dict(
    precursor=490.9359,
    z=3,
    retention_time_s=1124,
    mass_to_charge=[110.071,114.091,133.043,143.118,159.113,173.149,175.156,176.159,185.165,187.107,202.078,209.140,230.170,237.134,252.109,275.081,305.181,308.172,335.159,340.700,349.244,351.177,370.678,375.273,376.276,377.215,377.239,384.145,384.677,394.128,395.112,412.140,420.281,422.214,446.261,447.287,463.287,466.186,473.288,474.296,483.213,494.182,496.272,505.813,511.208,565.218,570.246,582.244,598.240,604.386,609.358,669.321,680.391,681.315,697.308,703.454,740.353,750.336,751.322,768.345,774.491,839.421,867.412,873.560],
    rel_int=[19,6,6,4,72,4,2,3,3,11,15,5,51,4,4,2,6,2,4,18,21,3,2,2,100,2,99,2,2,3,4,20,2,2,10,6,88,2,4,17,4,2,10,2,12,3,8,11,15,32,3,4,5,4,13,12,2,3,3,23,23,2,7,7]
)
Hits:
1. SVC[Carbamidomethyl]NHVAVIDK[TMT6plex] | 99%
Precursor error: -0.3 ppm | Intensity explained: 56% | Order not fixed by the main ion series: S1-V2, C3-N4, I9-D10
Fragment ions:
H immonium	110.071
C(cam) immonium	133.043
a2	159.113
b2	187.107
int(HV-CO)	209.140
tag ion	230.170
int(HV)	237.134
int(NH)	252.109
int(C[Carbamidomethyl]N)	275.081
int(HVA)	308.172
int(NHV)	351.177
y1	376.276
b7^2+	384.677
int(C[Carbamidomethyl]NH)	412.140
int(NHVA)	422.214
y2-H2O	473.288
y7^2+	505.813
int(VC[Carbamidomethyl]NH)	511.208
a5	570.246
b5	598.240
y3	604.386
b6	697.308
y4	703.454
a7	740.353
b7-H2O	750.336
b7-NH3	751.322
b7	768.345
y5	774.491
a8	839.421
b8	867.412
y6	873.560

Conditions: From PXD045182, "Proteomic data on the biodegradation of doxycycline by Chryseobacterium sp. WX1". The sample was obtained from Chryseobacterium sp. P567. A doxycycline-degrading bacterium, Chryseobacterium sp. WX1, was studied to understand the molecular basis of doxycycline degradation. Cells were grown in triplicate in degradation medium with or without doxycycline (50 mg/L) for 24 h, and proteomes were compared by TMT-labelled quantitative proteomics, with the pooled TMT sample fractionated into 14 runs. For digestion, trypsin was used. Spectra from Orbitrap Exploris 480, fragmentation method HCD.